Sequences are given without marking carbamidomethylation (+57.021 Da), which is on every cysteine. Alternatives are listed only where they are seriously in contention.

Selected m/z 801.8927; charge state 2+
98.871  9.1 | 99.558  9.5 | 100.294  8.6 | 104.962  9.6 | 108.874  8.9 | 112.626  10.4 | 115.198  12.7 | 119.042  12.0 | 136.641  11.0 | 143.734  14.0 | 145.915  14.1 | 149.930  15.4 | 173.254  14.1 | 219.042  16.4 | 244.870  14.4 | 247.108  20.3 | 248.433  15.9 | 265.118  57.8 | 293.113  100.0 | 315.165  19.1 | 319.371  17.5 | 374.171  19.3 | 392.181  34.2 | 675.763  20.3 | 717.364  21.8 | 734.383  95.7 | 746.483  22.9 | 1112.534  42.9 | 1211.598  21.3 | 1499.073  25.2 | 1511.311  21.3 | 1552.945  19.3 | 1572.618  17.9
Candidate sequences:
1) EYVVNTYPFTQNK (90%)
Modifications: none | Elemental formula: C74H107N17O23 | Calculated monoisotopic mass: 1601.7726 Da | Error: -1.1 ppm | Bond coverage: 4 of 12 | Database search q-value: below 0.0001 | Neutral mass: 1601.771 Da | Residues whose order the peaks leave open: E1-Y2, N5-Y7, P8-K13
Interpreted peaks: a2 at 265.12; b2 at 293.11; internal VNT at 315.17; b3-H2O at 374.17; b3 at 392.18; y6 at 734.38; y9 at 1112.53; y10 at 1211.60

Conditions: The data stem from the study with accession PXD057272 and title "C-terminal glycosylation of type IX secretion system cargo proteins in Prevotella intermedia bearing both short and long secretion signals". Origin (species): Prevotella intermedia ATCC 25611 = DSM 20706. Sample details: strain: ATCC 25611; medium: brain-heart infusion and tryptic soy broth with hemin, vitamin K and cysteine; time: 24 h growth. Proteolytic enzyme: trypsin. MS instrument: Orbitrap Fusion Lumos.